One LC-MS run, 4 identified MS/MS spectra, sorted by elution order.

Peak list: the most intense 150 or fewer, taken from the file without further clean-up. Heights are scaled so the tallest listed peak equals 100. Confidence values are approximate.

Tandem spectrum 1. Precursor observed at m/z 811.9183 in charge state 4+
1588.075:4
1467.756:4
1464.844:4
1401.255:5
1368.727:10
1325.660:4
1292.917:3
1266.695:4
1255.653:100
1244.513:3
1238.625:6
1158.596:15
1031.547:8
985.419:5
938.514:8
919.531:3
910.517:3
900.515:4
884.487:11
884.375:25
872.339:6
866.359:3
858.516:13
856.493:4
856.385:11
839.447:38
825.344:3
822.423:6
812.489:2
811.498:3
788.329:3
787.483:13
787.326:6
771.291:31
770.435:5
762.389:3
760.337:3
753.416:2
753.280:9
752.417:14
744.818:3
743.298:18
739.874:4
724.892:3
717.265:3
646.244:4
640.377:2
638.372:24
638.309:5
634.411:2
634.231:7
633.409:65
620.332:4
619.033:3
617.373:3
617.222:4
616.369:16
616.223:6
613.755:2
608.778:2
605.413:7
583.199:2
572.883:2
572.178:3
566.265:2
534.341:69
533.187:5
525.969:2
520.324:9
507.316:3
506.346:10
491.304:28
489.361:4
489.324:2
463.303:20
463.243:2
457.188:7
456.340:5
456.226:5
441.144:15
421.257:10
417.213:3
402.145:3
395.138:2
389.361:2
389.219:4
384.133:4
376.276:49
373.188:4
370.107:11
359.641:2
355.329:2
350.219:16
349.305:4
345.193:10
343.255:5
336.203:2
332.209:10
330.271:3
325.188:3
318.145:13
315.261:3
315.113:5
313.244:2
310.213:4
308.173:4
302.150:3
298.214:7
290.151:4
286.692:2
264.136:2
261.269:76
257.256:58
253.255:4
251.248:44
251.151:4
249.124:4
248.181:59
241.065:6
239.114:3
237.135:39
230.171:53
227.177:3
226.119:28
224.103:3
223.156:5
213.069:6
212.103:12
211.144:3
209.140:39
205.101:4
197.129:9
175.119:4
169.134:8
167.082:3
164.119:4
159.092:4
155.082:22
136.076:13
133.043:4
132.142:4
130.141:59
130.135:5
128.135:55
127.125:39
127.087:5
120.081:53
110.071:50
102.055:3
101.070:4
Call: HVILAVPGAFTPGC[Carbamidomethyl]SMTHLPGYVSNFDK[TMT6plex], very strong, 99%
Molecular formula: C145[13C]4H227N36[15N]O40S2
Monoisotopic mass: 3243.6412 Da
Precursor error: +0.9 ppm
Stretches of unproven order: H1-V2, P7-G8, F10-H18, G21-Y22
Explained peaks: {"376.28": "y1", "491.30": "y2", "638.37": "y3", "752.42": "y4", "839.45": "y5", "938.51": "y6", "1158.60": "y8", "1255.65": "y9", "1368.73": "y10", "237.14": "b2", "350.22": "b3", "463.30": "b4", "534.34": "b5", "633.41": "b6", "787.48": "b8", "858.52": "b9", "822.42": "y5-NH3", "1238.63": "y9-NH3", "332.21": "b3-H2O", "209.14": "a2", "506.35": "a5", "605.41": "a6", "127.09": "int(PG-CO)", "155.08": "int(PG)", "169.13": "int(VP-CO)", "197.13": "int(VP)", "211.14": "int(LP)", "223.16": "int(HL-CO)", "226.12": "int(PGA)", "227.18": "int(IL)", "239.11": "int(TH)", "249.12": "int(FT)", "251.15": "int(HL)", "298.21": "int(ILA)", "315.11": "int(PGC[Carbamidomethyl])", "318.15": "int(PGY)", "325.19": "int(AVPG)", "373.19": "int(PGAF)", "402.15": "int(PGC[Carbamidomethyl]S)", "417.21": "int(AFTP)", "457.19": "int(SMTH)", "533.19": "int(PGC[Carbamidomethyl]SM)", "634.23": "int(PGC[Carbamidomethyl]SMT)", "110.07": "imm(H)", "120.08": "imm(F)", "133.04": "imm(C(cam))", "136.08": "imm(Y)", "230.17": "intact tag", "127.13": "reporter ion", "128.14": "reporter ion", "130.14": "reporter ion", "130.14": "reporter ion", "634.41": "b6 M+1", "753.42": "y4 M+1"}

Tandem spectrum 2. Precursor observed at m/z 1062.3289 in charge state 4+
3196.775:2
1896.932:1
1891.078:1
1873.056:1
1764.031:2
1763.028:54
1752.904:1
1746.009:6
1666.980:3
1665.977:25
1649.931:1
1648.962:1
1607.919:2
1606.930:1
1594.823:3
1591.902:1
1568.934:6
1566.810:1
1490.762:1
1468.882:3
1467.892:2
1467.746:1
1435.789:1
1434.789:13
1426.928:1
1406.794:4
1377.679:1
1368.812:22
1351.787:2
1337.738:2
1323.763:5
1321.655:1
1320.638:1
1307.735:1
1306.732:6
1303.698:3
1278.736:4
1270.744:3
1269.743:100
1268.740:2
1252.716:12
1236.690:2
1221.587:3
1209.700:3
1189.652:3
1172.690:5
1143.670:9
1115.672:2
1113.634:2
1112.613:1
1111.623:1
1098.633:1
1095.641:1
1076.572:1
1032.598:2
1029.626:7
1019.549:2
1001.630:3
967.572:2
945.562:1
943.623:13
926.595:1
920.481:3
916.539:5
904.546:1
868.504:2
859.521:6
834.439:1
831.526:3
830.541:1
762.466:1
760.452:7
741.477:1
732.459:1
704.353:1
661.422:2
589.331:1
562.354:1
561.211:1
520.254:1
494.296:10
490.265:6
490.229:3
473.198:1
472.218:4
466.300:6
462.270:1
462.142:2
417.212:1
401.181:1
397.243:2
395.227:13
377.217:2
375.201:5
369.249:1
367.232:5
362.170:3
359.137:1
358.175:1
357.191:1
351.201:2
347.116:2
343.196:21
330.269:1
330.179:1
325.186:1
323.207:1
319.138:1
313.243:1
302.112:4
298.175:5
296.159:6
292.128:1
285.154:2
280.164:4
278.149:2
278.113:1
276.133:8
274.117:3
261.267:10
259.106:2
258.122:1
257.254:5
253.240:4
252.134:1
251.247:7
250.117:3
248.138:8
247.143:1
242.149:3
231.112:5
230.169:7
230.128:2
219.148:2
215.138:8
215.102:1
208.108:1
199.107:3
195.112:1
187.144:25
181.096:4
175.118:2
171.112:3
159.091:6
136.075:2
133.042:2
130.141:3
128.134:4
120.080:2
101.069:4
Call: TIQFVDWC[Carbamidomethyl]PTGFK[TMT6plex]VGINYQPPTVVPGGDLAK[TMT6plex]VQR, strong, 90%
Molecular formula: C190[13C]8H307N47[15N]2O52S
Monoisotopic mass: 4245.2815 Da
Precursor error: +1.2 ppm
Stretches of unproven order: T1-I2, W7-Y18, A30-Q33
Explained peaks: {"175.12": "y1", "830.54": "y5", "943.62": "y6", "1115.67": "y8", "1172.69": "y9", "1269.74": "y10", "1368.81": "y11", "1467.89": "y12", "1568.93": "y13", "1665.98": "y14", "1763.03": "y15", "1891.08": "y16", "215.14": "b2", "343.20": "b3", "490.27": "b4", "589.33": "b5", "704.35": "b6", "1594.82": "b27²⁺", "926.60": "y6-NH3", "1098.63": "y8-NH3", "1252.72": "y10-NH3", "1351.79": "y11-NH3", "1648.96": "y14-NH3", "1746.01": "y15-NH3", "325.19": "b3-H2O", "187.14": "a2", "462.27": "a4", "171.11": "int(GI)", "181.10": "int(PT-H2O)", "195.11": "int(PP)", "199.11": "int(PT)", "215.10": "int(VD)", "219.15": "int(FV-CO)", "242.15": "int(IQ)", "247.14": "int(FV)", "248.14": "int(QF-CO)", "250.12": "int(NY-CO)", "274.12": "int(DW-CO)", "276.13": "int(QF)", "278.11": "int(NY)", "278.15": "int(PPT-H2O)", "280.16": "int(PTV-H2O)", "285.15": "int(GIN)", "292.13": "int(YQ)", "296.16": "int(PPT)", "298.18": "int(PTV)", "302.11": "int(DW)", "347.12": "int(WC[Carbamidomethyl])", "359.14": "int(C[Carbamidomethyl]PT)", "362.17": "int(FVD)", "375.20": "int(QFV)", "395.23": "int(PPTV)", "397.24": "int(PTVV)", "401.18": "int(VDW)", "462.14": "int(DWC[Carbamidomethyl])", "490.23": "int(QFVD)", "494.30": "int(PPTVV)", "561.21": "int(VDWC[Carbamidomethyl])", "562.35": "int(GFK[TMT6plex])", "661.42": "int(GFK[TMT6plex]V)", "760.45": "int(PTGFK[TMT6plex])", "859.52": "int(PTGFK[TMT6plex]V)", "120.08": "imm(F)", "133.04": "imm(C(cam))", "136.08": "imm(Y)", "159.09": "imm(W)", "230.17": "intact tag", "128.13": "reporter ion", "130.14": "reporter ion", "1270.74": "y10 M+1", "1468.88": "y12 M+1", "1666.98": "y14 M+1", "1764.03": "y15 M+1"}

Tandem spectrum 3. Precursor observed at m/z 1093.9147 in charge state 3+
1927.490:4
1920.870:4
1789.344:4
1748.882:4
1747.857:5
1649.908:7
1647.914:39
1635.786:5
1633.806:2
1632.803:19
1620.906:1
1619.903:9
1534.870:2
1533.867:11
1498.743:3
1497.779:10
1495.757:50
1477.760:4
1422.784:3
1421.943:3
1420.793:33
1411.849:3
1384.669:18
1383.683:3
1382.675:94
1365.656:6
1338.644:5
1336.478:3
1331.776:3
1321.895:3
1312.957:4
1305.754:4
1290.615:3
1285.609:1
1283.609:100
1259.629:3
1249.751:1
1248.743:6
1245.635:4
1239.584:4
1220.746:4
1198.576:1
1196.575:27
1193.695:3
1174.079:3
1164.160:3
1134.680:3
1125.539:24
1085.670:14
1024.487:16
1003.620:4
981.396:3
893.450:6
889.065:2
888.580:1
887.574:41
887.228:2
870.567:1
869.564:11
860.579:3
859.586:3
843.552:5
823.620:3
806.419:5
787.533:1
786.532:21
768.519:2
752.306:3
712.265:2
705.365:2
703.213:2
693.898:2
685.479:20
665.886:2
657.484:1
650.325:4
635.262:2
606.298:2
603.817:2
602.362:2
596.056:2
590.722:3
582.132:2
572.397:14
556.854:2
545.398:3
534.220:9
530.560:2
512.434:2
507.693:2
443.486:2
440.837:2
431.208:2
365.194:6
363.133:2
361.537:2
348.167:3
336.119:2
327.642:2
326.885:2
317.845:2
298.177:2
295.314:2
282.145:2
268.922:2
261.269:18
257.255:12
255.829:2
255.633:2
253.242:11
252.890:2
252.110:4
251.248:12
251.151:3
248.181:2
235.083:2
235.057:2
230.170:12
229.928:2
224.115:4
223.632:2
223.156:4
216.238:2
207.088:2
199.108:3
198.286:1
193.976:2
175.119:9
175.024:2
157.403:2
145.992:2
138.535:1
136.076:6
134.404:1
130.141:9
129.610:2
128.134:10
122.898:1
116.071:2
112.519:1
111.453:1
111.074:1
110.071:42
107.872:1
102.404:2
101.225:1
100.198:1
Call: TLK[TMT6plex]LTTPTYGDLNHLVSATMSGVTTC[Carbamidomethyl]LR, very strong, 99%
Molecular formula: C139[13C]4H240N37[15N]O45S2
Monoisotopic mass: 3278.7206 Da
Precursor error: +0.5 ppm
Stretches of unproven order: T1-K3, P7-T8, G22-V23, T24-L27
Explained peaks: {"175.12": "y1", "650.33": "y5", "806.42": "y7", "893.45": "y8", "1024.49": "y9", "1125.54": "y10", "1196.58": "y11", "1283.61": "y12", "1382.68": "y13", "1495.76": "y14", "1632.80": "y15", "572.40": "b3", "685.48": "b4", "786.53": "b5", "887.57": "b6", "1085.67": "b8", "1248.74": "b9", "1305.75": "b10", "1420.79": "b11", "1533.87": "b12", "1647.91": "b13", "431.21": "y3-NH3", "1365.66": "y13-NH3", "1477.76": "y14-H2O", "768.52": "b5-H2O", "869.56": "b6-H2O", "657.48": "a4", "859.59": "a6", "1220.75": "a9", "199.11": "int(TP)", "223.16": "int(HL-CO)", "224.12": "int(NH-CO)", "251.15": "int(HL)", "252.11": "int(NH)", "336.12": "int(YGD)", "363.13": "int(TTC[Carbamidomethyl])", "365.19": "int(LNH)", "534.22": "int(PTYGD)", "110.07": "imm(H)", "136.08": "imm(Y)", "230.17": "intact tag", "128.13": "reporter ion", "130.14": "reporter ion", "111.07": "imm(H) M+1", "787.53": "b5 M+1", "870.57": "b6-H2O M+1", "888.58": "b6 M+1", "1249.75": "b9 M+1", "1383.68": "y13 M+1", "1534.87": "b12 M+1", "1633.81": "y15 M+1"}

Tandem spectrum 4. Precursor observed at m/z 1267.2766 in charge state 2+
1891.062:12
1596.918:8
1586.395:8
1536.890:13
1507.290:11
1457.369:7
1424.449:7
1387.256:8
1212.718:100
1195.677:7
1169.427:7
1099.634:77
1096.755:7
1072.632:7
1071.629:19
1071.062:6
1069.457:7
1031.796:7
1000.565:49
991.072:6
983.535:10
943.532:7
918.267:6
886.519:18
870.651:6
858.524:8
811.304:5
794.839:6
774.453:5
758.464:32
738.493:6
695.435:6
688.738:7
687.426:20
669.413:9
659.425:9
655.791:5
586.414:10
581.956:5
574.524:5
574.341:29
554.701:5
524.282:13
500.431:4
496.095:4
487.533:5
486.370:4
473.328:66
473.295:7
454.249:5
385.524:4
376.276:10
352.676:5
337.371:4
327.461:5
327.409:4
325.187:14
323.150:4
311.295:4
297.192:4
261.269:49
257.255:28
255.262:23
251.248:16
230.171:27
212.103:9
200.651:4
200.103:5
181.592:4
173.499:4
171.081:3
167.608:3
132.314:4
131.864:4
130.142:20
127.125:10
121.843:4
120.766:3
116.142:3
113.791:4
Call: [TMT6plex]-SGVTIAQGGVLPNIQAVLLPK[TMT6plex], very strong, 99%
Molecular formula: C110[13C]8H203N27[15N]2O31
Monoisotopic mass: 2532.5409 Da
Precursor error: -0.9 ppm
Stretches of unproven order: S1-V3, P12-I14, Q15-L18
Explained peaks: {"376.28": "y1", "473.33": "y2", "586.41": "y3", "473.30": "b3", "574.34": "b4", "687.43": "b5", "758.46": "b6", "886.52": "b7", "1000.57": "b9", "1099.63": "b10", "1212.72": "b11", "1536.89": "b14", "669.41": "b5-H2O", "983.54": "b9-NH3", "659.43": "a5", "858.52": "a7", "200.10": "int(AQ)", "212.10": "int(PN)", "325.19": "int(LPN)", "524.28": "int(PNIQA)", "230.17": "intact tag", "127.13": "reporter ion", "130.14": "reporter ion"}

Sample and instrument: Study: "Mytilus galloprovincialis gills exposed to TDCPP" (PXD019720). Sample: Mytilus galloprovincialis. The sample: run type: fraction series; material: gills; mixed conditions: control, solvent control (acetone) and TDCPP 10 µg/L at 7 and 28 days; extract: high pH reversed-phase peptide fraction; fraction: fraction 8. Digestion of the proteins employed trypsin. MS/MS acquired on LTQ Orbitrap Elite.